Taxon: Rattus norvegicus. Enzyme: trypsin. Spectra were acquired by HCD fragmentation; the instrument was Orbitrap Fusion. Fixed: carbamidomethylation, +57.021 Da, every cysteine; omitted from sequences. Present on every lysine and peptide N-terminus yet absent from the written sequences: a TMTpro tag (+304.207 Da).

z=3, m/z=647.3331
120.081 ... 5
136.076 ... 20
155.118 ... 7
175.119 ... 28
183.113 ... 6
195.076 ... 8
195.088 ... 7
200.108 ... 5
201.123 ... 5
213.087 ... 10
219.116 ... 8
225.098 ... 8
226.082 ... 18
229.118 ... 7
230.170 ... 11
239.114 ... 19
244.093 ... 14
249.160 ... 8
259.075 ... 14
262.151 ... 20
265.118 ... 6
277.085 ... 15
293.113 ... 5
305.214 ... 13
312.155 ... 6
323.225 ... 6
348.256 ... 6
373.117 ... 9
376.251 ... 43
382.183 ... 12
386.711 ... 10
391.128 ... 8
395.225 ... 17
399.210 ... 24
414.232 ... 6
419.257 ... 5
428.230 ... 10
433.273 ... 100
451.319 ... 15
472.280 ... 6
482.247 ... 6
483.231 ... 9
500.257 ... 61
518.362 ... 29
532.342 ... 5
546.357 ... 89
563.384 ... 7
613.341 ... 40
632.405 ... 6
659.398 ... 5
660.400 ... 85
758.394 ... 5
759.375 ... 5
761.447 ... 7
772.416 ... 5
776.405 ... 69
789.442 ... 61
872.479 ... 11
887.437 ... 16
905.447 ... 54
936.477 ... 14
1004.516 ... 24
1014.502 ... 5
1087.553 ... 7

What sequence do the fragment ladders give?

The precursor, m/z 647.3331 with charge state 3+, has neutral mass 1938.977 Da.

y series from the C-terminal end, starting value H2O + H+ (19.018):
y1 175.119: +156.101 = R
y2 262.151: +87.032 = S
y3 399.210: +137.059 = H
y4 500.257: +101.047 = T
y5 613.341: +113.084 = L/I
y6 776.405: +163.064 = Y
y7 905.447: +129.042 = E
y8 1004.516: +99.069 = V
Mass difference, last y ion to MH+: 935.47 = an unresolved gap

Starting from a proton (1.007), the b series reads from the N-terminus:
b1 376.251: +375.244 = A with the terminal +304.21
b2 433.273: +57.022 = G
b3 546.357: +113.084 = L/I
b4 660.400: +114.043 = N
b5 789.442: +129.042 = E
b6 936.477: +147.035 = M(+15.99)

Match = AGLNEM(ox)VEYITHSR, mass (calc.) = 1938.979 Da. The steps do not tell L from I, so the letters chosen there are not shown by the ladders.

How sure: 99%
Fragment matches: 136.08: immonium Y; 175.12: y1; 200.11: y3(2+); 201.12: VE-28 internal; 225.10: HS internal; 226.08: NE-18 internal; 229.12: VE internal; 239.11: TH internal; 244.09: NE internal; 259.08: EM(ox)-18 internal; 262.15: y2; 265.12: EY-28 internal; 277.09: EM(ox) internal; 293.11: EY internal; 305.21: whole tag; 348.26: a1; 373.12: NEM(ox)-18 internal; 376.25: b1; 382.18: y3-17; 391.13: NEM(ox) internal; 399.21: y3; 433.27: b2; 482.25: y4-18; 483.23: y4-17; 500.26: y4; 518.36: a3; 546.36: b3; 613.34: y5; 632.41: a4; 660.40: b4; 758.39: y6-18; 759.38: y6-17; 761.45: a5; 772.42: b5-17; 776.41: y6; 789.44: b5; 872.48: b6-64; 887.44: y7-18; 905.45: y7; 936.48: b6; 1004.52: y8; 1087.55: y9-64